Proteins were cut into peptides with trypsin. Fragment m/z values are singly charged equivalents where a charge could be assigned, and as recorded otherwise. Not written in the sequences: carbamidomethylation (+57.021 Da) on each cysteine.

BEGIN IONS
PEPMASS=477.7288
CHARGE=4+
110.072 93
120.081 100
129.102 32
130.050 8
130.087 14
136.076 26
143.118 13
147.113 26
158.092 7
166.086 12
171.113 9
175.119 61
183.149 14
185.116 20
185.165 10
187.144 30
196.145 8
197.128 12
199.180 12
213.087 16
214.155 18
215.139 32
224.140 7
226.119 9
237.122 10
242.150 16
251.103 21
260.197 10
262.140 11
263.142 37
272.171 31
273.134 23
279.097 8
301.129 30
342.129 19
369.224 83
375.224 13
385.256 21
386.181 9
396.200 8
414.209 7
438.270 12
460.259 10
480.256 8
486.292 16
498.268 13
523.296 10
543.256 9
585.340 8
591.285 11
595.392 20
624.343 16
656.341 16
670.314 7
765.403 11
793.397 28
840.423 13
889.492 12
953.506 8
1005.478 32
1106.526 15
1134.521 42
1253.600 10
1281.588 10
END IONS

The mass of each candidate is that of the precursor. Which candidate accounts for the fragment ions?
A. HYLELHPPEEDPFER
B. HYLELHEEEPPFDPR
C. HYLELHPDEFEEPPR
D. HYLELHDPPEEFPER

It is C, HYLELHPDEFEEPPR. Ion matches (b and y): 7 for A, 7 for B, 13 for C and 7 for D.

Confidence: 99%
Fragment matches:
| m/z | ion |
|---|---|
| 175.119 | y1 |
| 272.171 | y2 |
| 369.224 | y3 |
| 185.116 | y3^2 |
| 498.268 | y4 |
| 301.129 | b2 |
| 414.209 | b3 |
| 543.256 | b4 |
| 656.341 | b5 |
| 793.397 | b6 |
| 1005.478 | b8 |
| 1134.521 | b9 |
| 1281.588 | b10 |
| 158.092 | y1-NH3 |
| 480.256 | y4-H2O |
| 396.200 | b3-H2O |
| 273.134 | a2 |
| 765.403 | a6 |
| 1106.526 | a9 |
| 1253.600 | a10 |
| 213.087 | int(PD) |
| 342.129 | int(PDE) |
| 110.072 | immonium H |
| 120.081 | immonium F |
| 136.076 | immonium Y |